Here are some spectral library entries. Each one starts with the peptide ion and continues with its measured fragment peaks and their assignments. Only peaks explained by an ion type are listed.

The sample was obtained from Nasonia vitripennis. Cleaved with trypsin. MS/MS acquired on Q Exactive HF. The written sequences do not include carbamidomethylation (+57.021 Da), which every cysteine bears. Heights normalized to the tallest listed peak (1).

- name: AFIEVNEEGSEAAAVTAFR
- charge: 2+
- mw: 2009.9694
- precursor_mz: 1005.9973
Peak m/z,I(rel),assignment
175.12,0.229,y1+
191.12,0.195,a2+
201.12,0.040,internal VT
215.14,0.088,internal IE-CO
219.11,0.487,b2+
233.16,0.064,internal FI-CO
243.13,0.267,internal IE
244.09,0.073,internal NE
261.16,0.077,internal FI
322.19,0.107,y2+
332.20,0.384,b3+
342.20,0.094,internal IEV
343.16,0.043,internal EVN
390.20,0.070,internal FIE
393.23,0.140,y3+
433.24,0.160,a4+
461.24,0.493,b4+
494.27,0.496,y4+
560.31,0.130,b5+
593.34,0.224,y5+
657.32,0.038,b6-NH3+
664.38,0.280,y6+
735.42,0.265,y7+
775.89,0.040,y15++
803.39,0.087,b7+
806.45,0.388,y8+
932.43,0.073,b8+
935.49,0.244,y9+
997.47,0.066,p-NH3++
1022.53,0.238,y10+
1061.54,0.036,y11-H2O+
1076.51,0.076,b10+
1079.54,0.931,y11+
1190.57,0.077,y12-H2O+
1208.59,0.605,y12+
1319.61,0.080,y13-H2O+
1337.62,0.352,y13+
1433.64,0.042,y14-H2O+
1434.67,0.127,y14-NH3+
1451.68,1.000,y14+
1533.72,0.072,y15-NH3+
1550.75,0.536,y15+
1661.77,0.040,y16-H2O+
1662.78,0.059,y16-NH3+
1679.77,0.196,y16+
END
Estimated probability: 99%

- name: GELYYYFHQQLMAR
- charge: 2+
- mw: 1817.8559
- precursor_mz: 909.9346
Peak m/z,I(rel),assignment
136.08,0.290,Imm-Y
159.08,0.085,a2+
175.12,0.205,y1+
187.07,0.362,b2+
229.13,0.017,y2-NH3+
243.13,0.016,internal EL
246.15,0.096,y2+
249.16,0.089,internal LY-CO
272.16,0.135,a3+
277.15,0.105,internal LY
282.14,0.019,b3-H2O+
299.14,0.129,internal YY-CO
300.15,0.777,b3+
327.13,0.171,internal YY
377.20,0.136,y3+
435.22,0.203,a4+
440.21,0.073,internal LYY
442.23,0.153,y7++
463.22,0.233,b4+
490.28,0.132,y4+
507.25,0.018,y8-NH3++
515.76,0.131,y8++
576.25,0.018,internal YFHQ
597.30,0.179,y9++
598.28,0.128,a5+
608.26,0.021,b5-H2O+
618.34,0.257,y5+
626.28,0.142,b5+
678.83,0.322,y10++
729.36,0.060,y6-NH3+
746.39,0.532,y6+
760.36,0.257,y11++
789.34,0.028,b6+
816.90,0.200,y12++
866.43,0.057,y7-NH3+
883.45,0.908,y7+
901.42,0.078,p-NH3++
1013.49,0.054,y8-NH3+
1030.52,0.975,y8+
1045.48,0.023,a8+
1073.47,0.075,b8+
1176.57,0.054,y9-NH3+
1193.58,1.000,y9+
1201.53,0.070,b9+
1339.63,0.022,y10-NH3+
1356.65,0.801,y10+
1442.67,0.027,b11+
1519.71,0.259,y11+
1632.78,0.030,y12+
END
Estimated probability: 99%